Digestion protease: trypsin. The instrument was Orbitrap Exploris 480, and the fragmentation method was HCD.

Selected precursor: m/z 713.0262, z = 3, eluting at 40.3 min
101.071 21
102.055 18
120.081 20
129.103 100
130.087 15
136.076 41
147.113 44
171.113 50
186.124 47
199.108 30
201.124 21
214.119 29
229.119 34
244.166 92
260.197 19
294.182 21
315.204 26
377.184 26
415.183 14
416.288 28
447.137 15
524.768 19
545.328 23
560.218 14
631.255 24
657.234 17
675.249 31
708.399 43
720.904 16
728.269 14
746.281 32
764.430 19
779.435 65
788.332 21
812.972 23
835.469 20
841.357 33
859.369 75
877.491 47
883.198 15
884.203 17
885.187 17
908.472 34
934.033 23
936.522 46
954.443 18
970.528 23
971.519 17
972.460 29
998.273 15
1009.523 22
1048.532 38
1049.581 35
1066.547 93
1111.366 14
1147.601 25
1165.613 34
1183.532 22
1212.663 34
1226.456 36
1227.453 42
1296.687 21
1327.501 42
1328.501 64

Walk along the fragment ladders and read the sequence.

For the precursor at m/z 713.0262 in charge state 3+, the neutral mass is 2136.057 Da.

Series: y; read from: C-terminus; start: water plus a proton (19.018):
y1 147.113: +128.095 = K
y2 260.197: +113.084 = L/I
y? 416.288: +156.091 = possibly R, or G + V (order not shown)
y? 545.328: +129.040 = E
y? 708.399: +163.071 = Y
y? 779.435: +71.036 = A
y? 908.472: +129.037 = E
y? 1009.523: +101.051 = T
y? 1066.547: +57.024 = G
y? 1165.613: +99.066 = V
From the end of the y ladder to the whole peptide (MH+): 971.45 = an open gap

We read the b series from the N-terminus, starting from a proton (1.007):
b2 229.119: +228.112 = possibly D + L/I, or E + V, or M + P (order not shown)
b? 560.218: +331.099 = an open gap
b? 675.249: +115.031 = D
b? 788.332: +113.083 = L/I
b? 859.369: +71.037 = A
b? 972.460: +113.091 = L/I

Reading, N- to C-terminus: [gap 228.112][gap 331.099]DLALVGTEAYE[gap 156.091]LK (unresolved stretches are given as masses). Any L could be I.

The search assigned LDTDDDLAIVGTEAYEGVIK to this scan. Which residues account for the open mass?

The gap of 228.112 is LD, calculated 228.111.
The gap of 331.099 is TDD, calculated 331.102.
The gap of 156.091 is GV, calculated 156.090.
Peptide mass: 2136.047 Da (calculated).

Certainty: 99%
Ions assigned: y1-H2O at 129.103; y10 at 1066.547; b8 at 859.369; y7 at 779.435; y1 at 147.113; y6 at 708.399; Imm-Y at 136.076; y10-H2O at 1048.532; y11 at 1165.613; y8 at 908.472; b2 at 229.119; b8-H2O at 841.357; b6 at 675.249; b9 at 972.460; y4 at 416.288; y11-H2O at 1147.601; y5 at 545.328; y9 at 1009.523; a2 at 201.124; b7 at 788.332; y2 at 260.197; y10-H2O^2 at 524.768; Imm-E at 102.055; b9-H2O at 954.443; b6-H2O at 657.234; y1-NH3 at 130.087; int DTDD at 447.137; b5 at 560.218; int DDLA at 415.183